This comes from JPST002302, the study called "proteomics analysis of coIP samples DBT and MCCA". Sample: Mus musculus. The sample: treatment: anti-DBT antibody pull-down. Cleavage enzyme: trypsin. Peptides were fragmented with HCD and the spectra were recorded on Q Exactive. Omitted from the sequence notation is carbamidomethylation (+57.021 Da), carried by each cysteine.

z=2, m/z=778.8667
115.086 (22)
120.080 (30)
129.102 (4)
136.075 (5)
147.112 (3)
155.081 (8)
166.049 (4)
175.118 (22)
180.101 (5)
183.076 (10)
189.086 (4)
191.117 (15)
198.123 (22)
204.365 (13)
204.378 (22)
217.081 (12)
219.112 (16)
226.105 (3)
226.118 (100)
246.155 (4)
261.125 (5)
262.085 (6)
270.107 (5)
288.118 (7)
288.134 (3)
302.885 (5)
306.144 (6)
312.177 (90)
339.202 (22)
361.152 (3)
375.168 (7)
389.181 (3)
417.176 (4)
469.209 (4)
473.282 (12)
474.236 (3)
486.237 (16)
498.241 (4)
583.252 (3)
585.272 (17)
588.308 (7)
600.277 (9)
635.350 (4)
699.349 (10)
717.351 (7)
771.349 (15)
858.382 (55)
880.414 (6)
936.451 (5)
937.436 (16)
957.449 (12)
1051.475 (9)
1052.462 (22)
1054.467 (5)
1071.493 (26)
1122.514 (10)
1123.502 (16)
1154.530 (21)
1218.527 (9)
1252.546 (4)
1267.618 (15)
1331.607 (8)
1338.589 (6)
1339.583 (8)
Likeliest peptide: (+26.02)-AQIM(+15.99)NVSWSADHR
Chance of being right: 85%
PTMs: an acetaldehyde adduct on the N-terminus and oxidation on M4
Calculated monoisotopic mass: 1555.7202 Da
Mass error: -0.8 ppm
Explained intensity: 60%
Cleavages seen: 10 of 12
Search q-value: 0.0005
Protein match: Lipoamide acyltransferase component of branched-chain alpha-keto acid dehydrogenase complex, mitochondrial (Dbt, P53395)
Position in protein: 441-453
Species: Mus musculus
Marked peaks:
115.086 (22) <unassigned>
120.080 (30) <unassigned>
129.102 (4) <unassigned>
136.075 (5) <unassigned>
147.112 (3) <unassigned>
155.081 (8) <unassigned>
166.049 (4) <unassigned>
175.118 (22) <y1>
180.101 (5) <unassigned>
183.076 (10) <unassigned>
189.086 (4) <unassigned>
191.117 (15) <unassigned>
198.123 (22) <a2>
204.365 (13) <unassigned>
204.378 (22) <unassigned>
217.081 (12) <unassigned>
219.112 (16) <unassigned>
226.105 (3) <unassigned>
226.118 (100) <b2>
246.155 (4) <unassigned>
261.125 (5) <IM(+15.99) internal>
262.085 (6) <M(+15.99)N internal>
270.107 (5) <unassigned>
288.118 (7) <unassigned>
288.134 (3) <unassigned>
302.885 (5) <unassigned>
306.144 (6) <unassigned>
312.177 (90) <y2>
339.202 (22) <b3>
361.152 (3) <M(+15.99)NV internal>
375.168 (7) <IM(+15.99)N internal>
389.181 (3) <QIM(+15.99) internal>
417.176 (4) <unassigned>
469.209 (4) <b4-NH3>
473.282 (12) <unassigned>
474.236 (3) <IM(+15.99)NV internal>
486.237 (16) <b4>
498.241 (4) <y4>
583.252 (3) <b5-NH3>
585.272 (17) <y5>
588.308 (7) <unassigned>
600.277 (9) <b5>
635.350 (4) <b6-CH4SO>
699.349 (10) <b6>
717.351 (7) <unassigned>
771.349 (15) <y6>
858.382 (55) <y7>
880.414 (6) <unassigned>
936.451 (5) <unassigned>
937.436 (16) <unassigned>
957.449 (12) <y8>
1051.475 (9) <unassigned>
1052.462 (22) <unassigned>
1054.467 (5) <y9-NH3>
1071.493 (26) <y9>
1122.514 (10) <unassigned>
1123.502 (16) <unassigned>
1154.530 (21) <y10-CH4SO>
1218.527 (9) <y10>
1252.546 (4) <unassigned>
1267.618 (15) <y11-CH4SO>
1331.607 (8) <y11>
1338.589 (6) <unassigned>
1339.583 (8) <unassigned>